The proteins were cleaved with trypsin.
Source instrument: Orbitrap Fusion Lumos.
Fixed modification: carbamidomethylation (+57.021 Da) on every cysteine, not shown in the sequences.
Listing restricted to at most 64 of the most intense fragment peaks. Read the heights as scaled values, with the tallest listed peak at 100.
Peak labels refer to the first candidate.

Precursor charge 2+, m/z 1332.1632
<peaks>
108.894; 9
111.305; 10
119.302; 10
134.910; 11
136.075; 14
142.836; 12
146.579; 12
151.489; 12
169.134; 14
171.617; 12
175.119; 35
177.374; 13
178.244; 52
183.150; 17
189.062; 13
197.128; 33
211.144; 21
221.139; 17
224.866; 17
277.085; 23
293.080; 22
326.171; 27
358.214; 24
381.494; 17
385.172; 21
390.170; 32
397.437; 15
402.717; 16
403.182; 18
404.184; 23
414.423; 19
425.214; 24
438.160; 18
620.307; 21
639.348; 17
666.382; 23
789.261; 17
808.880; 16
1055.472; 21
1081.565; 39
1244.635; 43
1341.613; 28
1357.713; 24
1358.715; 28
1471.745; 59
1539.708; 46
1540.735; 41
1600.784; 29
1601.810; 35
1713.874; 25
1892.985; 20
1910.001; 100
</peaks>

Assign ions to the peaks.
136.08 is immonium Y; 175.12 is y_1; 385.17 is b_4-H2O; 403.18 is b_4; 425.21 is y_3; 639.35 is y_5; 666.38 is internal PVIENL; 1081.57 is y_9; 1244.64 is y_10; 1357.71 is y_11; 1358.72 is y_11 13C; 1471.75 is y_12; 1600.78 is y_13; 1713.87 is y_14; 1892.99 is y_16-NH3; 1910.00 is y_16

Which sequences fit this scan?
- SDISYSTPVIENLYTNNILTSYR | 0.99

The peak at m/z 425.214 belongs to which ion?
Peak at m/z 425.214, assigned y_3: the last 3 residues (SYR), charge 1+.

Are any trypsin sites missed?
No.

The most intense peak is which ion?
m/z 1910.001 represents y_16, namely the last 16 residues (PVIENLYTNNILTSYR), charge 1+.

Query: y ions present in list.
y1, y3, y5, y9, y10, y11, y12, y13, y14 and y16.